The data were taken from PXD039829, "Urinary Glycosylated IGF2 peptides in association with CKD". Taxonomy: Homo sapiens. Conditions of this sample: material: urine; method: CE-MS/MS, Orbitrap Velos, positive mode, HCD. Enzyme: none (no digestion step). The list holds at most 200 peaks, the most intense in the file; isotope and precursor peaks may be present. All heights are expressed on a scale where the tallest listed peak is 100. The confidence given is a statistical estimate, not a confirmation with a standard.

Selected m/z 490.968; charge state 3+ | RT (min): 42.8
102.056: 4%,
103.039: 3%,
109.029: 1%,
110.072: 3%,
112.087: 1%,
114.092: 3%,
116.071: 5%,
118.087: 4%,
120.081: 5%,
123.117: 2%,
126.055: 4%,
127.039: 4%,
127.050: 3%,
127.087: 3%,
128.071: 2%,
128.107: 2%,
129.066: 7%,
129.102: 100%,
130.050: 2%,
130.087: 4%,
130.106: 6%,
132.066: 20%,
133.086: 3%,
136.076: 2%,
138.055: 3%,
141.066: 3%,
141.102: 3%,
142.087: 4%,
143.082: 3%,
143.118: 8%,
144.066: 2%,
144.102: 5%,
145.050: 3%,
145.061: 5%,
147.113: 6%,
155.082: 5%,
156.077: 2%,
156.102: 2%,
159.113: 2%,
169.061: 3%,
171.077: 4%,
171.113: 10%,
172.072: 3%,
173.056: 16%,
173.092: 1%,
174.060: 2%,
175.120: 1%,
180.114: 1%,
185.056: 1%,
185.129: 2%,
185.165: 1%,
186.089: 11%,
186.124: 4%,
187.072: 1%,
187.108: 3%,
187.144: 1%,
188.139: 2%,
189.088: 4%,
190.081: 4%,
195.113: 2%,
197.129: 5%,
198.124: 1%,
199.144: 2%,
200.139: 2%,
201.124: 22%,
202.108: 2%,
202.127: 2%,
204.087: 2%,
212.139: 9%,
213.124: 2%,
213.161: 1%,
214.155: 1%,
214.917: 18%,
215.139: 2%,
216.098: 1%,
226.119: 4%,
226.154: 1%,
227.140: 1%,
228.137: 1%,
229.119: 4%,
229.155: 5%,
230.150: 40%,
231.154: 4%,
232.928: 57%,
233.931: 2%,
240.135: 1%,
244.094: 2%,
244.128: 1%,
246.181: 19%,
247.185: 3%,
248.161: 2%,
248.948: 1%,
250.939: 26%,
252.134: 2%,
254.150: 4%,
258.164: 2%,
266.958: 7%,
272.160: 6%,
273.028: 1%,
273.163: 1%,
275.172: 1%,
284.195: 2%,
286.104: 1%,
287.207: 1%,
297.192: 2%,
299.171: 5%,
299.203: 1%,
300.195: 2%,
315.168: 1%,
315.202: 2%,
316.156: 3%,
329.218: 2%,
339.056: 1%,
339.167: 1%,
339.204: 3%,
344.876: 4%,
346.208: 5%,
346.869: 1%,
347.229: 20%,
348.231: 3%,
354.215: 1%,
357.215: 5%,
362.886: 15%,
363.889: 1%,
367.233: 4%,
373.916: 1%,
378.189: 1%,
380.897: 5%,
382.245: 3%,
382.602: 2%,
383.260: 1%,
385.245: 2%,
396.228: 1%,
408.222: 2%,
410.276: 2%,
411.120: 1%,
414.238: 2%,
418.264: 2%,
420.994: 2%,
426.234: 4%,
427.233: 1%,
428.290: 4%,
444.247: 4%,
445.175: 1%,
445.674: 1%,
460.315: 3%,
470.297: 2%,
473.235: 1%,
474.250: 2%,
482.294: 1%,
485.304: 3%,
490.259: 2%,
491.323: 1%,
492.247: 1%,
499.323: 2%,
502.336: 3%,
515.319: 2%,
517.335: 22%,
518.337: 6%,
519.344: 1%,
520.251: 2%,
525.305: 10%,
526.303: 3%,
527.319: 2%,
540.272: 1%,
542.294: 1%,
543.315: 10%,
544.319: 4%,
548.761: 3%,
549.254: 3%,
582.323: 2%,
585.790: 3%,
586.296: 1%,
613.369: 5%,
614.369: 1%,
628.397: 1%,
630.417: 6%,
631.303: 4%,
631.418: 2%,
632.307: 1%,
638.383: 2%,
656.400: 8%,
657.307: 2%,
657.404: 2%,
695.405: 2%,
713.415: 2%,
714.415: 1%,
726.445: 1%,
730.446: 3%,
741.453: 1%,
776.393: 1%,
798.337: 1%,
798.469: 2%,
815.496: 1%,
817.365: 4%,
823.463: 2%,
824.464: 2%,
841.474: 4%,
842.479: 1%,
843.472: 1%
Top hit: DLKSVLGQLGITKV
Match probability: 99%
Could also be: none found
Formula: C66H119N17O20 | Theoretical neutral mass: 1469.8817 Da | Matched intensity: 26% | Protein: Alpha-1-antitrypsin (SERPINA1, P01009) | Organism: Homo sapiens | Order not shown by the fragments: D1-L2
Fragment annotation: 118.09 (y1) | 246.18 (y2) | 347.23 (y3) | 460.32 (y4) | 517.34 (y5) | 630.42 (y6) | 815.50 (y8) | 229.12 (b2) | 357.22 (b3) | 444.25 (b4) | 543.32 (b5) | 272.16 (b5++) | 656.40 (b6) | 713.42 (b7) | 841.47 (b8) | 613.37 (b12++) | 229.16 (y2-NH3) | 499.32 (y5-H2O) | 741.45 (y7-NH3) | 798.47 (y8-NH3) | 339.20 (b3-H2O) | 426.23 (b4-H2O) | 525.31 (b5-H2O) | 638.38 (b6-H2O) | 695.41 (b7-H2O) | 823.46 (b8-H2O) | 201.12 (a2) | 329.22 (a3) | 515.32 (a5) | 284.20 (LGI internal) | 297.19 (KSV-H2O internal) | 299.17 (LGQ internal) | 300.20 (SVL internal) | 315.20 (KSV internal) | 385.25 (LGIT internal) | 428.29 (LKSV internal) | 202.13 (a2 isotope) | 247.19 (y2 isotope) | 348.23 (y3 isotope) | 518.34 (y5 isotope) | 519.34 (y5 2nd isotope) | 526.30 (b5-H2O isotope) | 544.32 (b5 isotope) | 631.42 (y6 isotope) | 657.40 (b6 isotope) | 714.42 (b7 isotope) | 842.48 (b8 isotope)